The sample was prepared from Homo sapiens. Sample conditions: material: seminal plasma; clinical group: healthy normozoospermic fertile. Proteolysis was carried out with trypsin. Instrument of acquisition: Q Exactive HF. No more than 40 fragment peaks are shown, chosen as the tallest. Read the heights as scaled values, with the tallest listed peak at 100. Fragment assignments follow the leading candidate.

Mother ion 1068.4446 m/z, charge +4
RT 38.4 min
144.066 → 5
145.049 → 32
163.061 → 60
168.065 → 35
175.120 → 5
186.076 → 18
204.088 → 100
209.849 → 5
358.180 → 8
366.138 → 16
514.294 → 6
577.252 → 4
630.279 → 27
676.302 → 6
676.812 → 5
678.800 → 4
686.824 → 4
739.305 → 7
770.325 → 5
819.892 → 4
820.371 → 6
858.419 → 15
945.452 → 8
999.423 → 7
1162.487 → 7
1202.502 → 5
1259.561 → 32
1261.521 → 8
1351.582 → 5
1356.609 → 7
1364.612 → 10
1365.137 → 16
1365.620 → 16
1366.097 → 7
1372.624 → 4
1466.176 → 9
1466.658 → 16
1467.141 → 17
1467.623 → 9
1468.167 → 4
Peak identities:
204.088,ox HexNAc
168.065,ox HexNAc-2H2O
1259.561,y11
630.279,y11^2
186.076,ox HexNAc-H2O
366.138,ox HexHexNAc
858.419,y7
1364.612,Y0^2
1466.176,Y1^2
945.452,y8
358.180,int(PYP)
1356.609,b11
739.305,b6
999.423,b8
514.294,y4
144.066,ox HexNAc fragment
175.120,y1
686.824,y12^2
678.800,b11^2
1372.624,y12
Call: N[+1540.5285]ETQHEPYPLM[+15.9949]LPGC[+57.0215]SPSC[+57.0215]PLER as its M+2 isotope
Conf.: 90%
Modified residues: an N-glycan of composition HexNAc2Hex7 on N1, oxidation on M11, carbamidomethylation on C15 and carbamidomethylation on C19; Bonds covered: 8 of 22; Protein's organism: Homo sapiens; Precursor neutral mass: 4269.749 Da (M+2 peak)